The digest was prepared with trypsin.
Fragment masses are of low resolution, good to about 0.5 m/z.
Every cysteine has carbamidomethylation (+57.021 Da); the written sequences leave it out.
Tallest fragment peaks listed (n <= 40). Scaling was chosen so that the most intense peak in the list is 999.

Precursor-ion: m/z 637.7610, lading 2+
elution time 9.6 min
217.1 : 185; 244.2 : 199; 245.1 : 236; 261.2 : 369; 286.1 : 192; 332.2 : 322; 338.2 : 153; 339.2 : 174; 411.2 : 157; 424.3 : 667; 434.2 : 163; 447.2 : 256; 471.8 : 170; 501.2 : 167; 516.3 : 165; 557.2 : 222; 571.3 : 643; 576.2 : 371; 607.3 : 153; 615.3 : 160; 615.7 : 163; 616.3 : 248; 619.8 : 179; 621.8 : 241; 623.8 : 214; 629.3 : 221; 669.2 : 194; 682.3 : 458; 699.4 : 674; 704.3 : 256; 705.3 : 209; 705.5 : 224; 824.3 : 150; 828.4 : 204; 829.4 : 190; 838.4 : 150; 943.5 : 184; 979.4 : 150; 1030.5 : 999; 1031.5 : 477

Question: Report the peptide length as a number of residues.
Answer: 10 residues.

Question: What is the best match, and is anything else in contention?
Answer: DESDEQFYNK - confident, 99%

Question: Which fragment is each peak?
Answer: 261.2 = y2, 424.3 = y3, 571.3 = y4, 699.4 = y5, 828.4 = y6, 943.5 = y7, 1030.5 = y8, 245.1 = b2, 332.2 = b3, 447.2 = b4, 576.2 = b5, 704.3 = b6, 244.2 = y2-NH3, 682.3 = y5-NH3, 217.1 = a2, 1031.5 = y8 M+1

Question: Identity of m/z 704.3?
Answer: The ion at m/z 704.3 is b6, corresponding to the first 6 residues (DESDEQ), charge 1+.

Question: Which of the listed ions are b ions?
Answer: b2, b3, b4, b5 and b6.